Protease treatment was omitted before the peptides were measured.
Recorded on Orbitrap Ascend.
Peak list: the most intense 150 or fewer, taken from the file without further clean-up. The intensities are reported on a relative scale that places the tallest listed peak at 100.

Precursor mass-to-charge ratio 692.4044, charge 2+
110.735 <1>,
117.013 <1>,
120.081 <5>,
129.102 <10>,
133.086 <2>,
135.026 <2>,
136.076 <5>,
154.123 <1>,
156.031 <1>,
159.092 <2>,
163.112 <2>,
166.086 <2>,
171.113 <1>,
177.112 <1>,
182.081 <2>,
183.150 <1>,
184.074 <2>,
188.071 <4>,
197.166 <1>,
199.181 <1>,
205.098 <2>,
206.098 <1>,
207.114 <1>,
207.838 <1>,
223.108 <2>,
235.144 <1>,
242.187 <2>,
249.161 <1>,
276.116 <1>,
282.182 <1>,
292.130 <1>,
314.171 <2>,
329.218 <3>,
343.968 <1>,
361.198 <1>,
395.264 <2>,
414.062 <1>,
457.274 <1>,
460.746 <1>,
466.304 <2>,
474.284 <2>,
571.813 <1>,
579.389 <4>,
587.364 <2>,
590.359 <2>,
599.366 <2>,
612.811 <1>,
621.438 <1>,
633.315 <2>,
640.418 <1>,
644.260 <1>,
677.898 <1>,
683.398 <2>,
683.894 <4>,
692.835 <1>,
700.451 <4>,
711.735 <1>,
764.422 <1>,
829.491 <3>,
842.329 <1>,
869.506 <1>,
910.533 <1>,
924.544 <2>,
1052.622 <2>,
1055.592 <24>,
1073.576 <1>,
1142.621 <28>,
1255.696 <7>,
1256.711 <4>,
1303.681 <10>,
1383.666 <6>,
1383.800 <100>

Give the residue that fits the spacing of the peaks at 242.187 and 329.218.
Taking the difference yields 87.031, in agreement with serine (S), residue mass 87.032.

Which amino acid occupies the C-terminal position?
Tryptophan, i.e. W.

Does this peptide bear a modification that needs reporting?
No, none to report.

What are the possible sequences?
KLSPEELLLRW
Est. probability: 99%

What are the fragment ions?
[(159.092, "W immonium"), (205.098, "y1"), (242.187, "b2"), (329.218, "b3"), (361.198, "y2"), (474.284, "y3"), (571.813, "y9^2"), (587.364, "y4"), (590.359, "b10^2"), (683.398, "precursor-18^2"), (683.894, "precursor-17^2"), (700.451, "y5"), (829.491, "y6"), (910.533, "b8"), (1055.592, "y8"), (1142.621, "y9"), (1255.696, "y10"), (1383.800, "precursor")]

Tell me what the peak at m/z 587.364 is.
The annotation at m/z 587.364 is y4, which stands for the last 4 residues (LLRW), charge 1+.

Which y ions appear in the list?
y1, y2, y3, y4, y5, y6, y8, y9 and y10.

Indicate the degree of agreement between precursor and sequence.
By calculation the m/z is 692.4034, which means an error of +1.5 ppm.

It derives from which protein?
Plastin-1 (PLS1, Q14651), residues 265 to 275; it is shared, with other genes numbering 2.